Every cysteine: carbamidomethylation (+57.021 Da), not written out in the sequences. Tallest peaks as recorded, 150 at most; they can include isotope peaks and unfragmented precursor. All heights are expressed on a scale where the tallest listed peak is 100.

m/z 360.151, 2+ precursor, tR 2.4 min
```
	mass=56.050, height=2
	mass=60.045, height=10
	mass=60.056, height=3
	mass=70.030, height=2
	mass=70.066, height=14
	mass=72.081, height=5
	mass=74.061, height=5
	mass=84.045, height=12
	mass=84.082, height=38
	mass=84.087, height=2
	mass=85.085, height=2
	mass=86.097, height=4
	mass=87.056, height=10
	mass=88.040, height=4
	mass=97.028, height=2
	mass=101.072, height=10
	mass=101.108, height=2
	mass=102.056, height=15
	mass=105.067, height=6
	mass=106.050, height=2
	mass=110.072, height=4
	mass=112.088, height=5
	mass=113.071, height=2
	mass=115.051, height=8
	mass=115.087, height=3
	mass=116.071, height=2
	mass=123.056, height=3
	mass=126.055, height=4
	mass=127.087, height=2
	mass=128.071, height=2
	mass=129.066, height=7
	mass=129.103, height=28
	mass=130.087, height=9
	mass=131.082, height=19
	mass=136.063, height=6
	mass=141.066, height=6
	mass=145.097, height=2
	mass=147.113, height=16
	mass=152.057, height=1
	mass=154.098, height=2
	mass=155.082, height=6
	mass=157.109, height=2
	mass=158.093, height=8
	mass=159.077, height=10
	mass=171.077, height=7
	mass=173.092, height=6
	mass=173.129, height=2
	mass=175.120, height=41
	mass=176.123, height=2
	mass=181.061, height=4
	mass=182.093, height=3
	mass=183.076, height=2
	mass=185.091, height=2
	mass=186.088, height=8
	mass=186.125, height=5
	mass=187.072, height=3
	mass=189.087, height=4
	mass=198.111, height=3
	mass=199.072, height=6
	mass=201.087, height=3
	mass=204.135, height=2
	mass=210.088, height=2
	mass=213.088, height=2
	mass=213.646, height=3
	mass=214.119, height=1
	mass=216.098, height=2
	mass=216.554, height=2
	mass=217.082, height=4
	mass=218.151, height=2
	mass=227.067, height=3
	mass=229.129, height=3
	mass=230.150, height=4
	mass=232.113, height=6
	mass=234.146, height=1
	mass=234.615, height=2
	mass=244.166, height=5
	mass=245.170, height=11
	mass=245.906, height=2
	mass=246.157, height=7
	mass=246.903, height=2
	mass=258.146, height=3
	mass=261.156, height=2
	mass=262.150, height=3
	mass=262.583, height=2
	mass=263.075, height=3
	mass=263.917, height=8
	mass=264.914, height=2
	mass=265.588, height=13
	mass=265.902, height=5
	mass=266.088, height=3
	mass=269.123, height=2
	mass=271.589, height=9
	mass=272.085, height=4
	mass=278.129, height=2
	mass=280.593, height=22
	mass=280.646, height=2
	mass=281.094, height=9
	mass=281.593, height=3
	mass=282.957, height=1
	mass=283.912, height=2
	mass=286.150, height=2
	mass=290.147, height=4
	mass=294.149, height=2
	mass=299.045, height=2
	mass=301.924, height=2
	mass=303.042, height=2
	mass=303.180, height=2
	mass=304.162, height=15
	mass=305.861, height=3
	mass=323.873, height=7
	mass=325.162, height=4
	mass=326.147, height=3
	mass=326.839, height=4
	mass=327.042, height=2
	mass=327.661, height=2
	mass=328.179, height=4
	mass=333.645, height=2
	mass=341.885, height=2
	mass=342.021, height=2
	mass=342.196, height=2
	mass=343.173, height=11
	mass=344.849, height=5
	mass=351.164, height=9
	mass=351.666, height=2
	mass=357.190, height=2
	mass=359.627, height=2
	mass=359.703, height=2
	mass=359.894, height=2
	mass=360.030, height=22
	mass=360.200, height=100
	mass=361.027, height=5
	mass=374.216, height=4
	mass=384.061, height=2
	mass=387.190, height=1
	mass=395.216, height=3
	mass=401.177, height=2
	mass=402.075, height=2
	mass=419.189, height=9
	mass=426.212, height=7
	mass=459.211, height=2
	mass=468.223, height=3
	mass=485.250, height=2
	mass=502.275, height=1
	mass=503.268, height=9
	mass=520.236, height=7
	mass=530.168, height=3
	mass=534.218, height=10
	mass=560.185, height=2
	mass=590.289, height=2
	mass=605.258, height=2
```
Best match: GGADDER [95%]
Mods: none
Chemical formula: C26H42N10O14
Monoisotopic mass: 718.2882 Da
Explained intensity: 18%
From protein: Eukaryotic translation initiation factor 3 subunit A (EIF3A, Q14152)
Organism: Homo sapiens
Neutral mass: 718.287 Da
Fragment assignments:
imm E-H2O	84.045
a2	87.056
imm D	88.040
imm E	102.056
imm R-NH3	112.088
b2	115.051
y1-H2O	157.109
a3	158.093
y1	175.120
y1 isotope	176.123
b3	186.088
y2-H2O	286.150
y2	304.162
y3-H2O	401.177
y3	419.189
y4	534.218
y5	605.258

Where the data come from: This one is from Homo sapiens. The study maps proteins released by human myeloid cells undergoing TNF-induced apoptosis or necroptosis using label-free proteomics in time-course experiments. These runs are total proteomes of cells treated with vehicle, a caspase inhibitor, or TNF plus a SMAC mimetic for 1 to 7 hours. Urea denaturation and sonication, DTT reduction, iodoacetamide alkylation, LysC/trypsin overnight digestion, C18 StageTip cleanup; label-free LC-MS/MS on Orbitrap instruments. Sample details: time: 7 h; method: label-free. Proteolysis: trypsin. Peptide fragmentation: HCD.